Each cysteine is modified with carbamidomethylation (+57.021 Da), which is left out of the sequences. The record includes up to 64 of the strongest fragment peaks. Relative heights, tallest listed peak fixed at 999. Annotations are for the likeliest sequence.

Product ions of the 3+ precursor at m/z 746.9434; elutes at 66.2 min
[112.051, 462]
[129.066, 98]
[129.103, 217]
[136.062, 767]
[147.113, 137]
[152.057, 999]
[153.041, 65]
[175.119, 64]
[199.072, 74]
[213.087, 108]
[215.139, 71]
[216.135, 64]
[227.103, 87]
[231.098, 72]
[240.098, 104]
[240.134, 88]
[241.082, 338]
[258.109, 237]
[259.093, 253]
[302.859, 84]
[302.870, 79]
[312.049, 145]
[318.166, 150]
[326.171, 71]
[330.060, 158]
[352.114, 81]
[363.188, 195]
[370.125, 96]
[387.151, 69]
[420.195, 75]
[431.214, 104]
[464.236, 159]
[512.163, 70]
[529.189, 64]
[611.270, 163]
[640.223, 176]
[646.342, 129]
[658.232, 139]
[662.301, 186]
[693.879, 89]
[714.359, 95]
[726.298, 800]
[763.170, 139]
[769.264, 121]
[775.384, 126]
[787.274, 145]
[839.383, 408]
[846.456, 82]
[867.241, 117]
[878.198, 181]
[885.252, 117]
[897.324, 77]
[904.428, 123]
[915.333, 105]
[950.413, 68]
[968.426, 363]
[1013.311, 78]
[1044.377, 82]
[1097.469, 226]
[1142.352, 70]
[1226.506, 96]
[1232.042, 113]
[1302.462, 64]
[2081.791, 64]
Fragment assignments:
147.113	y1 +K
363.188	y3 +SE
464.236	y4 +T
611.270	y5 +M[Oxidation]
726.298	y6 +D
839.383	y7 +I
420.195	y7(2+)
968.426	y8 +E
1097.469	y9 +E
1226.506	y10 +E
885.252	b7
1013.311	b8 +Q
1142.352	b9 +E
129.103	y1-H2O
662.301	y6-CH4SO
775.384	y7-CH4SO
904.428	y8-CH4SO
950.413	y8-H2O
199.072	b2-H3PO4
658.232	b6-H3PO4
787.274	b7-H3PO4
867.241	b7-H2O
915.333	b8-H3PO4
1044.377	b9-H3PO4
1302.462	b11-H3PO4
387.151	EQE internal
Top hit: ES[Phospho]ESDQEQEEEIDM[Oxidation]TSEK
Confidence: 0.50
Close rivals: ESES[Phospho]DQEQEEEIDM[Oxidation]TSEK, 0.45

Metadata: The sample originates from Homo sapiens. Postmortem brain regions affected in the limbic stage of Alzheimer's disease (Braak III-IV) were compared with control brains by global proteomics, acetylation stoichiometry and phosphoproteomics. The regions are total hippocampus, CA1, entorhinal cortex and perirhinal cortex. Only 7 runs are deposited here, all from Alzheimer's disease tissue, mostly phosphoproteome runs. Recorded for this sample: material: brain tissue, entorhinal cortex; clinical group: Alzheimer's disease (Braak stage III-IV); extract: Fe(III)-IMAC phosphopeptide enrichment. The protease here was trypsin. Instrument used: Q Exactive HF. Fragmentation used: HCD.